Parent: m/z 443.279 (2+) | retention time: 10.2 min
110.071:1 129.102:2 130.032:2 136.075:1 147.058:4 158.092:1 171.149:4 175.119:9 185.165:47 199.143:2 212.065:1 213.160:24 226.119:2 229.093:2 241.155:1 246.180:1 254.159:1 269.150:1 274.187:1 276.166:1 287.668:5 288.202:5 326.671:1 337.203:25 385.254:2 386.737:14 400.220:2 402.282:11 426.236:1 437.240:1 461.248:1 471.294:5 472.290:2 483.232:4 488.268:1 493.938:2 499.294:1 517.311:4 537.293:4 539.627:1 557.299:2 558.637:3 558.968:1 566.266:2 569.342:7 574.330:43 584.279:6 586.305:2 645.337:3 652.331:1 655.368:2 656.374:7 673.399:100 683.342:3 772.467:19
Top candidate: IVVGDKVR
Estimated probability: 99%
Modified residues: none
Molecular formula: C39H72N12O11
Calculated mass: 884.5444 Da
Share of listed intensity explained: 80%
Protein match: Translation initiation factor IF-1 (infA, B2URH3)
Location: 39-46
Protein's organism: Akkermansia muciniphila
Neutral mass: 884.543 Da
Residues whose order the peaks leave open: none
What each peak is:
mz,ion
673.399,y6+
185.165,a2+
574.330,y5+
337.203,y6++
213.160,b2+
772.467,y7+
386.737,y7++
402.282,y3+
175.119,y1+
656.374,y6-NH3+
287.668,y5++
517.311,y4+
171.149,internal-VV-CO
400.220,internal-VGDK
385.254,y3-NH3+
199.143,internal-VV
557.299,y5-NH3+
274.187,y2+
499.294,y4-H2O+
158.092,y1-NH3+

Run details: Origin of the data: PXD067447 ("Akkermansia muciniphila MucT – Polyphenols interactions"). Origin (species): Akkermansia muciniphila ATCC BAA-835. Conditions of this sample: strain: MucT (ATCC BAA-835); material: cells; medium: basal medium; treatment: vehicle control; time: 21 h. Protease used: trypsin. Data were collected with HCD fragmentation on Orbitrap Exploris 480.